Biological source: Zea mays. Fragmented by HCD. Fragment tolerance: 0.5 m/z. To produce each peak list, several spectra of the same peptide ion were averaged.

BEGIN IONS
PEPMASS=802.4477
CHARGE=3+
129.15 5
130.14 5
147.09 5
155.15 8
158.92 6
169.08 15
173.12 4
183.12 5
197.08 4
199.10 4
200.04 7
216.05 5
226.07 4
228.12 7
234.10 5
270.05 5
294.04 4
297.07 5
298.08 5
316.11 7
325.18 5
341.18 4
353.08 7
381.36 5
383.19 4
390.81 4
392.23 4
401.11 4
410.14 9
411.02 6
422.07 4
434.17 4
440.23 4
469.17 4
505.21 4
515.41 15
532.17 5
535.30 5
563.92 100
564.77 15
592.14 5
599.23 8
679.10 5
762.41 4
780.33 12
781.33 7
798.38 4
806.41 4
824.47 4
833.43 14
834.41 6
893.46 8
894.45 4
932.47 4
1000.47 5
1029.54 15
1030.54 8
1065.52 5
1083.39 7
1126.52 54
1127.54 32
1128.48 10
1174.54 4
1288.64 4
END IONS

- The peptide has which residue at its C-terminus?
  Lysine, K.

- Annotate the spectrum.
  y1 +K (147.09), y2 +S (234.10), y5 +SAL (505.21), y9 (833.43), y10 +V (932.47), y11 +P (1029.54), y11²⁺ (515.41), y12 +P (1126.52), y12²⁺ (563.92), b2 +QV (228.12), b8 (798.38), y1-H2O (129.15), y2-H2O (216.05), b3-H2O (297.07), b4-H2O (410.14), b8-H2O (780.33), b9-H2O (893.46), b11-H2O (1065.52), b17-H2O²⁺ (806.41), a2 (200.04), y9 iso1 (834.41), y11 iso1 (1030.54), y12 iso1 (1127.54)

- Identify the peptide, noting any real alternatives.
  1. QVSLPTATLDGPVPPVGALSSALSK | 0.99

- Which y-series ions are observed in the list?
  y1, y2, y5, y9, y10, y11 and y12.

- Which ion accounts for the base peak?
  The signal at m/z 563.92 corresponds to y12²⁺, namely the last 12 residues (PPVGALSSALSK), charge 2+.

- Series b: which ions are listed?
  b2 and b8.

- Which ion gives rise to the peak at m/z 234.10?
  The ion observed at m/z 234.10 is y2. It represents the last 2 residues (SK), charge 1+.